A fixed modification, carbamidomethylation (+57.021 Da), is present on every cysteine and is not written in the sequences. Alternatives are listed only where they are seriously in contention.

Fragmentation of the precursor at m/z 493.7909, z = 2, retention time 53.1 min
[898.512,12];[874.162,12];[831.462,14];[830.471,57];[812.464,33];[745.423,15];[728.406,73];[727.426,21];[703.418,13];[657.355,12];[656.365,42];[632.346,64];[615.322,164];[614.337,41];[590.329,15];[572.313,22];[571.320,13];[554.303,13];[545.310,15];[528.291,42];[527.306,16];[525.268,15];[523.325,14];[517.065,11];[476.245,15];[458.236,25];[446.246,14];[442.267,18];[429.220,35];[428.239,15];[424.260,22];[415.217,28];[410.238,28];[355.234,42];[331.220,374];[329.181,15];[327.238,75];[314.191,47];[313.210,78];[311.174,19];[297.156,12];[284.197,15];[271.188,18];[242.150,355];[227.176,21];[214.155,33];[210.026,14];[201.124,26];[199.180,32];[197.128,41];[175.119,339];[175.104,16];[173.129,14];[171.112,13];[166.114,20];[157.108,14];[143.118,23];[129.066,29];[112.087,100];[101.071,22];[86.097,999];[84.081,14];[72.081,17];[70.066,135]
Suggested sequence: AGLLSVDRR, 0.99
PTMs: none
Precursor error: +0.4 ppm
Matched intensity: 86%
Cleavages seen: 7 of 8
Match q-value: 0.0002
Protein: Ribosomal protein S9 (LtaPh_2314400, A0A640KID9)
Species: Leishmania tarentolae
Residues the ladder does not order: A1-G2
Fragment assignments:
mz,ion
72.081,imm(V)
86.097,imm(L/I)
101.071,a2
112.087,imm(R-NH3)
129.066,b2
143.118,int. GL-CO
157.108,y1-H2O
171.112,int. GL
173.129,int. LS-CO
175.119,y1
199.180,int. LL-CO
201.124,int. LS
214.155,a3
227.176,int. LL
242.150,b3
284.197,int. GLL
313.210,y2-H2O
314.191,y2-NH3
327.238,a4
331.220,y2
355.234,b4
415.217,int. LSVD
424.260,b5-H2O
428.239,y3-H2O
429.220,y3-NH3
442.267,b5
446.246,y3
458.236,int. SVDR
523.325,b6-H2O
527.306,y4-H2O
528.291,y4-NH3
545.310,y4
614.337,y5-H2O
615.322,y5-NH3
632.346,y5
656.365,b7
727.426,y6-H2O
728.406,y6-NH3
745.423,y6
812.464,b8
898.512,y8-NH3

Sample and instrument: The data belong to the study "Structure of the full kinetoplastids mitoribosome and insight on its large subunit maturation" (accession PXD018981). The study's record names Leishmania tarentolae and Trypanosoma cruzi cruzi. The protease here was trypsin. These spectra were measured on Q Exactive.